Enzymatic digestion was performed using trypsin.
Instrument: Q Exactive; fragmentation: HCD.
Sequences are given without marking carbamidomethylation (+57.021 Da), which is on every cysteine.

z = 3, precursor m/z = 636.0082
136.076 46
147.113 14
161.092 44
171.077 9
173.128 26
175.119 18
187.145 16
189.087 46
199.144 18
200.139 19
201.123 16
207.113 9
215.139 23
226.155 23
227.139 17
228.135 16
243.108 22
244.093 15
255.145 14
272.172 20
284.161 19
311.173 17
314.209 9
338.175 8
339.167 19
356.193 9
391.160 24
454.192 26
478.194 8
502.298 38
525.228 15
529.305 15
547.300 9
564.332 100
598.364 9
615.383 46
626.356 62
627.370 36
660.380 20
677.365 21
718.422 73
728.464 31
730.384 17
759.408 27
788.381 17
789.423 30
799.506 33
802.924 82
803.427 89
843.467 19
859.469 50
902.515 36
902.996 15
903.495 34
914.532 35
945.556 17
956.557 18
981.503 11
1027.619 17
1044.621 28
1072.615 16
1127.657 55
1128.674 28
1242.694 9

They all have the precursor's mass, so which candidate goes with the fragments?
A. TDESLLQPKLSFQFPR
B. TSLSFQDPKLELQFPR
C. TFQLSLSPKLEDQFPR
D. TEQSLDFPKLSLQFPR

The answer is B. The matched b and y ions number 4 for A, 14 for B, 4 for C and 5 for D.

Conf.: almost certain, 99%
Matched peaks: 175.119 is y1; 272.172 is y2; 547.300 is y4; 660.380 is y5; 789.423 is y6; 902.515 is y7; 1127.657 is y9; 564.332 is y9++; 1242.694 is y10; 759.408 is y12++; 802.924 is y13++; 859.469 is y14++; 902.996 is y15++; 189.087 is b2; 255.145 is y2-NH3; 677.365 is y11-NH3++; 171.077 is b2-H2O; 284.161 is b3-H2O; 161.092 is a2; 391.160 is internal-FQD; 478.194 is internal-SFQD; 803.427 is y13++ M+1
Probable second peptide in the scan: QNLDALLNQLK, 2+, precursor 635.36. Ions: 147.113 is y1; 243.108 is b2; 356.193 is b3; 502.298 is y4; 615.383 is y5; 728.464 is y6; 799.506 is y7; 914.532 is y8; 1027.619 is y9